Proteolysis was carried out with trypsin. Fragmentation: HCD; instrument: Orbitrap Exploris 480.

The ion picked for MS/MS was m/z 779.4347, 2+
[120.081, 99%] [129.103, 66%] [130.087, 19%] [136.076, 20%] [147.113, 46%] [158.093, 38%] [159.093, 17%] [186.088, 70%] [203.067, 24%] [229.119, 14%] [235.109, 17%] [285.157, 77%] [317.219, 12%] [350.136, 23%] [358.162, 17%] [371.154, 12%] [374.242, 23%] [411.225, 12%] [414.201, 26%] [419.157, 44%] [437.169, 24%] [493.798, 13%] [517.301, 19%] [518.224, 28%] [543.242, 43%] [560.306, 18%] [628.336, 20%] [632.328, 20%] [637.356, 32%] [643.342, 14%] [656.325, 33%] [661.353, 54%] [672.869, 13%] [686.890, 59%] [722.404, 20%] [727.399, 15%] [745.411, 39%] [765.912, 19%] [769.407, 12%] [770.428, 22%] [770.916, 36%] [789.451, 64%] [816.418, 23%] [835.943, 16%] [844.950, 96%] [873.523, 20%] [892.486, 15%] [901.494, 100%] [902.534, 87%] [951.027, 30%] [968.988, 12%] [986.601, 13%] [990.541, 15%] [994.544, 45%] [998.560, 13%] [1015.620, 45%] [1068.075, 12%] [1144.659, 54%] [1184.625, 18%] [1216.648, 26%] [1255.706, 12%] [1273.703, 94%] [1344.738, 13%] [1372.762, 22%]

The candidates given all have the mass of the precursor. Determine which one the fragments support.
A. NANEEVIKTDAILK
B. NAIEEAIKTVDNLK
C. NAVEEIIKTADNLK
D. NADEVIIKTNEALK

NAVEEIIKTADNLK, choice C.

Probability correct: 0.99
Assignments: y11 = 1273.703 | y8 = 902.534 | b3 = 285.157 | b2 = 186.088 | y1-H2O = 129.103 | y7 = 789.451 | y12++ = 686.890 | y10 = 1144.659 | y6 = 661.353 | y1 = 147.113 | y9 = 1015.620 | b5 = 543.242 | a2 = 158.093 | prec-NH3++ = 770.916 | b6 = 656.325 | y11++ = 637.356 | b4 = 414.201 | y3 = 374.242 | y12 = 1372.762 | prec-H2O++ = 770.428 | y13++ = 722.404 | a6 = 628.336 | y1-NH3 = 130.087 | y5 = 560.306 | b11 = 1184.625 | VEE internal = 358.162 | VE internal = 229.119 | y6-H2O = 643.342 | b9 = 998.560 | y11-H2O = 1255.706 | b7 = 769.407
Likely co-fragmented peptide: SDFSVIGTWKDDIKIDAEAVK [z=3] - b2 = 203.067 | y3 = 317.219 | b3 = 350.136 | b4 = 437.169 | y5 = 517.301 | y6 = 632.328 | y7 = 745.411 | y11 = 1216.648 | y12 = 1344.738